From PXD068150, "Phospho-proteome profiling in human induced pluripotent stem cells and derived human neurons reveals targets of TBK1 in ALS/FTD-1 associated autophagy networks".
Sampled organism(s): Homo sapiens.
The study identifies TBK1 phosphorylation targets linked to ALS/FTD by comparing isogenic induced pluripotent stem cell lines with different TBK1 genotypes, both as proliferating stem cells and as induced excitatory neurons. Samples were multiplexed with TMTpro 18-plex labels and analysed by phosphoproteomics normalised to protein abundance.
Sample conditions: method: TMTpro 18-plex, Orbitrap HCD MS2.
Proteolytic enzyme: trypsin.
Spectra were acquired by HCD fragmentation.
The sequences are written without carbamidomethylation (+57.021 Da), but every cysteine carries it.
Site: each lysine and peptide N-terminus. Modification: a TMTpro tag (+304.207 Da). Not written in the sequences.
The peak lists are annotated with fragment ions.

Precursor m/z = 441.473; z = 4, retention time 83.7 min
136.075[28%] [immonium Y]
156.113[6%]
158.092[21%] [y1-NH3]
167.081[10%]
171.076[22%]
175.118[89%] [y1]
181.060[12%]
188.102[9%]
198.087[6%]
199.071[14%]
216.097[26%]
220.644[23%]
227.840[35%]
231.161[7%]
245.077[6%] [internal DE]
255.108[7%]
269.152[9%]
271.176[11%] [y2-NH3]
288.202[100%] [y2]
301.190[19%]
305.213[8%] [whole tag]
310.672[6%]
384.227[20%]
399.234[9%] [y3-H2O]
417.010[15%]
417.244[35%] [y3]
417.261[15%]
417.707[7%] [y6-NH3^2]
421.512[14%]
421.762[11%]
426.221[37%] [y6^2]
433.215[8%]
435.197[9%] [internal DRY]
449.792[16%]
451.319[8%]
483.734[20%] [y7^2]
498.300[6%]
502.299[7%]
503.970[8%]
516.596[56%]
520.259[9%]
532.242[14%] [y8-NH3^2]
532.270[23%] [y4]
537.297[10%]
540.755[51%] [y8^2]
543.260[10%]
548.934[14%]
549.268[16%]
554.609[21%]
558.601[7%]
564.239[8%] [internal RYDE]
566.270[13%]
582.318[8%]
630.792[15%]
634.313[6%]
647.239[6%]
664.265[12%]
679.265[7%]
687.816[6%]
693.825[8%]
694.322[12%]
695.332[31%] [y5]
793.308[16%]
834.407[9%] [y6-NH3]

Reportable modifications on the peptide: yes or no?
None.

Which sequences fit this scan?
TNYNDRYDEIR (0.99)